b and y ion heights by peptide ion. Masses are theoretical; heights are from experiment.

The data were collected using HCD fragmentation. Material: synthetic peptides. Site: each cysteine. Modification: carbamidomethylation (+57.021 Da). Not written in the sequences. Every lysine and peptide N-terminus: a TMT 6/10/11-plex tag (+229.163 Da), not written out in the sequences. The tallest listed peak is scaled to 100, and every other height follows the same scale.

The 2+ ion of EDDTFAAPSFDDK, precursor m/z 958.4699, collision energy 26
359.213	14	b1
376.276	76	y1
474.240	32	b2
491.303	53	y2
589.267	69	b3
606.330	10	y3
690.314	17	b4
753.398	6	y4
837.383	26	b5
840.430	5	y5
908.420	49	b6
937.483	100	y6
979.457	89	b7
1008.520	32	y7
1076.510	2	b8
1079.557	21	y8
1163.542	3	b9
1226.625	8	y9
1310.610	3	b10
1327.673	31	y10
1425.637	19	b11
1442.700	12	y11
1540.664	22	b12
1557.727	5	y12

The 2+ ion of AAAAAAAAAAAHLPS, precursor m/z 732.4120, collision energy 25
453.246	2	y4
574.822	38	b12^2+
631.364	100	b13^2+
679.891	1	b14^2+
940.541	1	b10
1011.578	3	b11

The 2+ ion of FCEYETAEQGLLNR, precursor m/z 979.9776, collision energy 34
175.119	62	y1
289.162	17	y2
377.239	79	b1
402.246	16	y3
537.269	36	b2
572.352	19	y5
666.312	69	b3
700.410	73	y6
829.375	37	b4
900.490	30	y8
958.418	100	b5
1001.537	55	y9
1059.465	35	b6
1259.545	58	b8
1293.643	47	y11
1422.686	19	y12
1444.625	30	b10
1557.709	14	b11
1582.717	37	y13
1670.793	9	b12

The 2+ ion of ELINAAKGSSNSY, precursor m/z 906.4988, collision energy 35
182.081	2	y1
269.113	3	y2
359.213	100	b1
472.297	82	b2
585.381	43	b3
599.882	26	b7^2+
628.392	10	b8^2+
671.908	12	b9^2+
699.424	37	b4
715.424	9	b10^2+
770.461	27	b5
772.446	29	b11^2+
815.962	12	b12^2+
841.498	18	b6
971.500	17	y7
1042.537	13	y8
1113.574	10	y9
1227.617	16	y10
1340.701	7	y11
1453.785	4	y12

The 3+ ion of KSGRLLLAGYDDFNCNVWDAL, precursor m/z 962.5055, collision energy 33
132.102	15	y1
203.139	23	y2
294.218	2	b1^2+
318.166	5	y3
444.295	5	b4^2+
500.837	3	b5^2+
504.245	11	y4
557.379	9	b6^2+
587.428	8	b1
613.921	17	b7^2+
649.440	17	b8^2+
677.950	11	b9^2+
759.482	15	b10^2+
816.995	55	b11^2+
874.509	100	b12^2+
948.043	29	b13^2+
1005.065	48	b14^2+
1085.080	8	b15^2+
1142.101	83	b16^2+
1191.636	29	b17^2+
1226.835	2	b7

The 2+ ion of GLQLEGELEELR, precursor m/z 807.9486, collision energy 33
175.119	57	y1
287.192	25	b1
288.203	100	y2
400.276	31	b2
417.246	27	y3
528.334	35	b3
546.288	4	y4
641.418	19	b4
659.372	20	y5
770.461	31	b5
827.482	8	b6
845.436	26	y7
956.525	27	b7
974.479	9	y8
1069.609	9	b8
1087.563	9	y9
1198.652	13	b9
1215.622	8	y10
1327.694	16	b10
1328.706	11	y11
1440.778	4	b11

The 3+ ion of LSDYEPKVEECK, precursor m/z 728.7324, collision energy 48
343.254	28	b1
376.276	19	y1
430.286	15	b2
536.306	20	y2
545.313	100	b3
646.369	3	b7^2+
665.349	10	y3
674.389	6	y7^2+
708.377	18	b4
794.392	13	y4
837.419	19	b5
893.460	10	y5
934.472	2	b6

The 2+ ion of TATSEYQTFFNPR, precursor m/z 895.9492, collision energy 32
175.119	24	y1
272.172	74	y2
331.218	89	b1
386.215	24	y3
402.255	70	b2
503.303	48	b3
533.283	19	y4
590.335	30	b4
680.352	23	y5
719.377	100	b5
781.399	31	y6
882.441	60	b6
909.458	30	y7
1010.499	51	b7
1072.521	73	y8
1111.547	48	b8
1201.564	26	y9
1258.615	35	b9
1288.596	55	y10
1389.643	71	y11
1405.684	29	b10
1460.680	76	y12
1519.727	34	b11